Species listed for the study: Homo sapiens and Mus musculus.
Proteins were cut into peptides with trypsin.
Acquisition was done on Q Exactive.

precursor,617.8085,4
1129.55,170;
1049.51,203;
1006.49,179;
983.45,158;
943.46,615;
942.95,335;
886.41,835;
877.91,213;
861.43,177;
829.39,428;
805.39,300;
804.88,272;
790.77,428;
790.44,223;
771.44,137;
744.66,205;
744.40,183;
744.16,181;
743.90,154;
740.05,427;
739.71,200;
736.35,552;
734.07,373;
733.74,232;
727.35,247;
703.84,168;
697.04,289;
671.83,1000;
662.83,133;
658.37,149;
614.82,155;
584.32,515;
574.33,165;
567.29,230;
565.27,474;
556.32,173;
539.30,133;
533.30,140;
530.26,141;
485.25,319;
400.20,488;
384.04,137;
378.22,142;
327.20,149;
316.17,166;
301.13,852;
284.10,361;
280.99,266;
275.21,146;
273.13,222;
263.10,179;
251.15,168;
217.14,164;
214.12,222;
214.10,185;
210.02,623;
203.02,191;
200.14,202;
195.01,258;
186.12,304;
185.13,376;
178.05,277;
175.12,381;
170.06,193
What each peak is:
y(2) 275.21
y(3) 378.22
y(9) 1129.55
y(9)^2 565.27
y(10)^2 614.82
y(11)^2 671.83
y(12)^2 736.35
y(13)^2 829.39
y(14)^2 886.41
y(15)^2 942.95
y(17)^2 1049.51
b(2) 185.13
b(4) 485.25
b(5) 584.32
y(11)-18^2 662.83
y(12)-18^2 727.35
y(14)-17^2 877.91
b(5)-17 567.29
a(5) 556.32
internal NVI 327.20
internal WNV 400.20
y(15)^2 13C 943.46
Peptide candidates:
#1 AIWNVINWENVTERYMACKK	very strong, 99%
Theoretical neutral mass: 2467.2141 Da
Explained intensity: 43%
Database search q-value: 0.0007
Protein's organism: Homo sapiens
Precursor neutral mass: 2467.205 Da
Residues the ladder does not order: A1-I2, T12-A17